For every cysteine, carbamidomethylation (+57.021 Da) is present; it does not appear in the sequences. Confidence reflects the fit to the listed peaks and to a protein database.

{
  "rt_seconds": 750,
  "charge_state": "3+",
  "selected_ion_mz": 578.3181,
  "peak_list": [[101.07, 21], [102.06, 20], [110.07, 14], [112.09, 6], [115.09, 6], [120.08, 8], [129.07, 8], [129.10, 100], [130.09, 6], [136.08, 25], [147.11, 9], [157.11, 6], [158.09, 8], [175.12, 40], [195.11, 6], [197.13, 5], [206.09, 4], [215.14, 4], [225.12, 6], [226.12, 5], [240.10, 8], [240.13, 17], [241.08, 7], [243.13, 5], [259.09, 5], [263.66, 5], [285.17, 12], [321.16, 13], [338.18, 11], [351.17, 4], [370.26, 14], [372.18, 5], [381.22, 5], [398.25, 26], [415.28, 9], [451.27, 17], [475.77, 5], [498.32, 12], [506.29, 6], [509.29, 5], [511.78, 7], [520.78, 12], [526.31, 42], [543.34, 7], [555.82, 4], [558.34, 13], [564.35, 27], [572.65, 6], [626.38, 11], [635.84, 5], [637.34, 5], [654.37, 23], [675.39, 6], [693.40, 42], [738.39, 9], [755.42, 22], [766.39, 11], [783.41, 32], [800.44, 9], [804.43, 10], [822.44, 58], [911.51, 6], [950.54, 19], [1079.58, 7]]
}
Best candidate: RQLQQEKEELLYR
Posterior probability: 0.99
Modified residues: none; Chemical formula: C75H125N23O24; Theoretical neutral mass: 1731.9268 Da; Precursor error: +3.3 ppm; Organism: Homo sapiens; Order taken from the database: R1-Q2
Annotation: 101.07 immonium Q, 102.06 immonium E, 112.09 immonium R-NH3, 136.08 immonium Y, 157.11 y1-H2O, 158.09 y1-NH3, 175.12 y1, 215.14 int(EL-CO), 225.12 int(EL-H2O), 241.08 int(EE-H2O), 243.13 int(EL), 259.09 int(EE), 263.66 b4^2+, 285.17 b2, 321.16 y2-NH3, 338.18 y2, 370.26 a3, 372.18 int(EEL), 381.22 b3-NH3, 398.25 b3, 451.27 y3, 475.77 y7^2+, 498.32 a4, 509.29 b4-NH3, 511.78 b8-H2O^2+, 520.78 b8^2+, 526.31 b4, 564.35 y4, 572.65 parent-NH3^3+, 626.38 a5, 637.34 b5-NH3, 654.37 b5, 675.39 y5-H2O, 693.40 y5, 755.42 a6, 766.39 b6-NH3, 783.41 b6, 804.43 y6-H2O, 822.44 y6, 911.51 b7, 950.54 y7, 1079.58 y8

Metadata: Source species: Homo sapiens. Experimental condition: material: peripheral blood mononuclear cells; treatment: inflammatory stimulation plus dexamethasone; extract: nuclear proteins; method: Q Exactive LC-MS/MS. Enzymatic digestion was performed using trypsin. Dissociation method: HCD.